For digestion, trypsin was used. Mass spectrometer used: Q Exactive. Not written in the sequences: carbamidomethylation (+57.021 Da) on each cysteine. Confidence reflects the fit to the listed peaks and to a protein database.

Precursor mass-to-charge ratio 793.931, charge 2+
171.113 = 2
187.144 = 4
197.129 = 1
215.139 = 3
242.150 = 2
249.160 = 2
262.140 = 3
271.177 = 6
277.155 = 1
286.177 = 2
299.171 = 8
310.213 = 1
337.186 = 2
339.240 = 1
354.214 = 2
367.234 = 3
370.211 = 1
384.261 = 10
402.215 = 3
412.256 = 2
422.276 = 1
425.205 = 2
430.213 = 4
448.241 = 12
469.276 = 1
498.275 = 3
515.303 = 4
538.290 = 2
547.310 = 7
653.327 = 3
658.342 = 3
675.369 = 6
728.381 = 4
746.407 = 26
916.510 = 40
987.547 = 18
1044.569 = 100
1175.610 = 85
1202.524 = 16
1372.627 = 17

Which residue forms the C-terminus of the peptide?
Lysine, i.e. K.

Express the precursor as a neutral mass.
It comes to 1585.847 Da, via (m/z − 1.00728) × 2.

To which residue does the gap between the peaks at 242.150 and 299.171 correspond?
It works out to 57.021, which fits glycine (G) (residue mass 57.021).

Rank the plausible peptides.
LGAGLMGAGIAQVSVDK
Confidence in the match: 0.99

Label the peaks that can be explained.
171.113	b2
242.150	b3
262.140	y2
271.177	a4
286.177	int VSV
299.171	b4
370.211	int GIAQ
384.261	a5
412.256	b5
448.241	y4
547.310	y5
658.342	y6-NH3
675.369	y6
728.381	b9
746.407	y7
916.510	y9
987.547	y10
1044.569	y11
1175.610	y12

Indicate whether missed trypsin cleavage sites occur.
It has none.

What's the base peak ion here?
Peak m/z 1044.569 -> y11: the last 11 residues (GAGIAQVSVDK), charge 1+.

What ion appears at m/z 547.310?
It is y5 at m/z 547.310: the last 5 residues (VSVDK), charge 1+.

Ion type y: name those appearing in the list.
y2, y4, y5, y6, y7, y9, y10, y11 and y12.